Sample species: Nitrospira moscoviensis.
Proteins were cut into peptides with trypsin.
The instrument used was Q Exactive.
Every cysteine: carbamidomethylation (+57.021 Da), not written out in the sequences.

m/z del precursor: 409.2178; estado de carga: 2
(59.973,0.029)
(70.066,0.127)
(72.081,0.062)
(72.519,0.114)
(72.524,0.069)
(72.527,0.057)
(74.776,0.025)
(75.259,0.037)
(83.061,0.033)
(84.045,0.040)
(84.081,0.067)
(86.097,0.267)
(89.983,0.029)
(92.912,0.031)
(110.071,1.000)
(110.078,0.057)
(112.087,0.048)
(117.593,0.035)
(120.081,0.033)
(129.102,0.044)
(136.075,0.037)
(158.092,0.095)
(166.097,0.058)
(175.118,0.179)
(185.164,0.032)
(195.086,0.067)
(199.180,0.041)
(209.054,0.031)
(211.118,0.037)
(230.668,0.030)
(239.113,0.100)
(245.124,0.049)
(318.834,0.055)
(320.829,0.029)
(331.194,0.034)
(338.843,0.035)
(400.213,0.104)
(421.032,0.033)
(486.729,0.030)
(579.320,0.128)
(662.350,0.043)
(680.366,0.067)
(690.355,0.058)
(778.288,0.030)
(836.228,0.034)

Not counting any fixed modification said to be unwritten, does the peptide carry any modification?
No modifications to list.

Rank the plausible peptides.
HTGFISR
Chance of being right: 0.90

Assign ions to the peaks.
y1 at 175.118; y5 at 579.320; y6 at 680.366; b2 at 239.113; y1-NH3 at 158.092; y2-NH3 at 245.124; y6-H2O at 662.350; a2 at 211.118; precursor-H2O^2 at 400.213; imm L/I at 86.097; imm H at 110.071; imm R-NH3 at 112.087; imm F at 120.081

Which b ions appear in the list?
b2.

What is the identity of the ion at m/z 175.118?
m/z 175.118 represents y1, namely the last residue (R), charge 1+.